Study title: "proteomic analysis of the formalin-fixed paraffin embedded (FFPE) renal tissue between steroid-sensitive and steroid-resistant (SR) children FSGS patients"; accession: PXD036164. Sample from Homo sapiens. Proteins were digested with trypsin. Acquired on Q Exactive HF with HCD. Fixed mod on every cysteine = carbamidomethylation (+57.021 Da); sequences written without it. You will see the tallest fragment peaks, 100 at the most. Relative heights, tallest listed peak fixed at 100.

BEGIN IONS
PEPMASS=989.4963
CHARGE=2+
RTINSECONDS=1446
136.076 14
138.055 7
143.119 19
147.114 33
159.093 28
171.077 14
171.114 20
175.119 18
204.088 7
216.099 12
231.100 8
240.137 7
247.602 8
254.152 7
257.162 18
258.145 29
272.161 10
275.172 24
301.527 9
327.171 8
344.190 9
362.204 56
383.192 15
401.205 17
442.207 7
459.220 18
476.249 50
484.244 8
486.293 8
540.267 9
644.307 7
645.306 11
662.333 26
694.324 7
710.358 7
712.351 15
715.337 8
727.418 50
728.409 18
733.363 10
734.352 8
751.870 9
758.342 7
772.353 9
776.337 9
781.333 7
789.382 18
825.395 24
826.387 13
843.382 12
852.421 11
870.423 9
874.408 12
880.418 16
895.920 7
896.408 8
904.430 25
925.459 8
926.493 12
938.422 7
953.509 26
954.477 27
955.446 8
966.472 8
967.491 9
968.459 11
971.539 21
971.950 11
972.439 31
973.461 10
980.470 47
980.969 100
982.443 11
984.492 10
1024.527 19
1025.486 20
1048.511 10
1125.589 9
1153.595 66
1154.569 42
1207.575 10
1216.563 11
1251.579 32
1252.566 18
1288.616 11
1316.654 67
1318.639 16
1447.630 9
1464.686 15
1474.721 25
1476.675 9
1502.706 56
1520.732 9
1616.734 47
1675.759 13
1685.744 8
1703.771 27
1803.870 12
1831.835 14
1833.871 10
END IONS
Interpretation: not identified